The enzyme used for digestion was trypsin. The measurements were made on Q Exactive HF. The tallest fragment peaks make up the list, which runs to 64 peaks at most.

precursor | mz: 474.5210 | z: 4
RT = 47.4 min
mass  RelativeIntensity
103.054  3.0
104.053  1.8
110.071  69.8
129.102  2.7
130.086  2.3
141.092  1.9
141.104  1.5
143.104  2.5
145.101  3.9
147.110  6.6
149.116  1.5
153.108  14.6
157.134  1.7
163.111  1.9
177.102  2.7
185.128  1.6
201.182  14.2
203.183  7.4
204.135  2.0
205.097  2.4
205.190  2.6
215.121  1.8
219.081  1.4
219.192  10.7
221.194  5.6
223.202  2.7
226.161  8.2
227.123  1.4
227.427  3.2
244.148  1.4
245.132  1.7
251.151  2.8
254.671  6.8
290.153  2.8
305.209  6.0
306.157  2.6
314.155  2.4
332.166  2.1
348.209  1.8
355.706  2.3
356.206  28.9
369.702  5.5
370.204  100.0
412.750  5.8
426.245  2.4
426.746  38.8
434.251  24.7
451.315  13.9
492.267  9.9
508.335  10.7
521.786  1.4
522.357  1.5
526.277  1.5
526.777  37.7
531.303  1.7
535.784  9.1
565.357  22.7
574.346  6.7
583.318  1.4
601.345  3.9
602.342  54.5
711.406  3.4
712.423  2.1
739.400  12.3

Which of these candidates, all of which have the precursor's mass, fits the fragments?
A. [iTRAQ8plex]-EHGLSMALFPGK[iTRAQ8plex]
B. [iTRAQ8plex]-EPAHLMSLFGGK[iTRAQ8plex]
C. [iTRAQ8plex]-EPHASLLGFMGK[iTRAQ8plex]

[iTRAQ8plex]-EPAHLMSLFGGK[iTRAQ8plex], option B.

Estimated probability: 99%
Peak annotations:
y1 451.315
y1(2+) 226.161
y2 508.335
y2(2+) 254.671
y3 565.357
y4 712.423
b1 434.251
b2 531.303
b3 602.342
b4 739.400
b4(2+) 370.204
b5(2+) 426.746
b6(2+) 492.267
b7(2+) 535.784
b7-18(2+) 526.777
b8-18(2+) 583.318
a3 574.346
a4 711.406
FG-28 internal 177.102
FG internal 205.097
LM internal 245.132
imm. M 104.053
imm. H 110.071
cleaved tag 305.209